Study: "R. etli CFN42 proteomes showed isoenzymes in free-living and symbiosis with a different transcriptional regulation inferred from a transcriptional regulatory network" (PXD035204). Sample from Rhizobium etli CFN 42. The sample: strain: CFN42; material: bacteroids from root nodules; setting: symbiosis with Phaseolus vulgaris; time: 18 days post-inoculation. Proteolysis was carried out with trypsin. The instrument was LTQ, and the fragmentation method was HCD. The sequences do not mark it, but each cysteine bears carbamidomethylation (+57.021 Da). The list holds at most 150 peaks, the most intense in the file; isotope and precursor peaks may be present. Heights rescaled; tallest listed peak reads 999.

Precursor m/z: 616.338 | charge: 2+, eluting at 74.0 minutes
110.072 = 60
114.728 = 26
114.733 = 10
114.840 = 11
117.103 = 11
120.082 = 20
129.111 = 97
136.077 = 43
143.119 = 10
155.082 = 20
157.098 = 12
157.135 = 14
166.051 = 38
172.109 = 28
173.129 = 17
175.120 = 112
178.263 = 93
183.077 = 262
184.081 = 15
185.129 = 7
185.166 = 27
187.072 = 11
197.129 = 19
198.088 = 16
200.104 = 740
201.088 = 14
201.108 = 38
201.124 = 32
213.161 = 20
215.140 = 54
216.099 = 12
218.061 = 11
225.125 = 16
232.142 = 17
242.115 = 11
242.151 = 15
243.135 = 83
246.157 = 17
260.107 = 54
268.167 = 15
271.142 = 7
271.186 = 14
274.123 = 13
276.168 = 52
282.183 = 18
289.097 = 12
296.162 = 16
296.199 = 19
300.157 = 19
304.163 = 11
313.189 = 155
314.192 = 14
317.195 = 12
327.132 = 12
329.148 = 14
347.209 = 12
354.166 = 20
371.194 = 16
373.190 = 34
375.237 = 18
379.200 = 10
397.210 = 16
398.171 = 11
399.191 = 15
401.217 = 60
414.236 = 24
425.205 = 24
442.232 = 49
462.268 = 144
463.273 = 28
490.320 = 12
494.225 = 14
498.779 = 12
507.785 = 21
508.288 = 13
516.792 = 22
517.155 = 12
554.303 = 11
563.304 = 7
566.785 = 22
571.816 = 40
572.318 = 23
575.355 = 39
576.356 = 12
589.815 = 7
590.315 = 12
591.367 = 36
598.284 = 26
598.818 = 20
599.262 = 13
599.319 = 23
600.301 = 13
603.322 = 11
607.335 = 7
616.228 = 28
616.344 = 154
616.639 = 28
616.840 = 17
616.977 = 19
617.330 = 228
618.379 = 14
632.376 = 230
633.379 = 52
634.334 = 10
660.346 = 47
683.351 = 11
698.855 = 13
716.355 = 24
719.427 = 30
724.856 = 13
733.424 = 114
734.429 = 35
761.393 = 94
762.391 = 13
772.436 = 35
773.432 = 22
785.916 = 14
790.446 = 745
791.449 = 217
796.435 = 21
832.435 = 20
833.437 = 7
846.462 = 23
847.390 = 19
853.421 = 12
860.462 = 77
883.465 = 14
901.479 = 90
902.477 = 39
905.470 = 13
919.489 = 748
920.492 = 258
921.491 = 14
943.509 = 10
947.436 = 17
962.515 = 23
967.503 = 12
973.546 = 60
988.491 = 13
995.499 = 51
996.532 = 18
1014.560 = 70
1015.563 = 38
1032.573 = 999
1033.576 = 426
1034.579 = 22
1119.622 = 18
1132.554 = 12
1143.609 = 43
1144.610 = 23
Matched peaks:
- 172.109: a2
- 173.129: int(IS-CO)
- 175.120: y1
- 183.077: b2-NH3
- 184.081: b2-NH3 isotope
- 187.072: int(EG)
- 198.088: int(GTG-H2O)
- 200.104: b2
- 201.108: b2 isotope
- 201.124: int(IS)
- 215.140: int(LE-CO)
- 216.099: int(GTG)
- 225.125: int(LE-H2O)
- 242.151: int(QL)
- 243.135: int(LE)
- 276.168: y2
- 296.162: b3-NH3
- 300.157: int(LEG)
- 313.189: b3
- 314.192: b3 isotope
- 371.194: int(QLE)
- 375.237: y3
- 414.236: a4
- 425.205: b4-NH3
- 442.232: b4
- 462.268: y4
- 463.273: y4 isotope
- 507.785: y10-H2O^2+
- 508.288: y10-H2O^2+ isotope
- 516.792: y10^2+
- 571.816: y11-H2O^2+
- 572.318: y11-H2O^2+ isotope
- 575.355: y5
- 576.356: y5 isotope
- 600.301: b6
- 607.335: prec-H2O^2+
- 632.376: y6
- 633.379: y6 isotope
- 733.424: y7
- 734.429: y7 isotope
- 772.436: y8-H2O
- 790.446: y8
- 791.449: y8 isotope
- 901.479: y9-H2O
- 902.477: y9-H2O isotope
- 919.489: y9
- 920.492: y9 isotope
- 921.491: y9 2nd isotope
- 1014.560: y10-H2O
- 1015.563: y10-H2O isotope
- 1032.573: y10
- 1033.576: y10 isotope
- 1034.579: y10 2nd isotope
- 1143.609: y11-NH3
- 1144.610: y11-NH3 isotope
Candidate sequences: {"AQLEGTGISVTR": 0.99}
Matched intensity: 72% | Precursor neutral mass: 1230.661 Da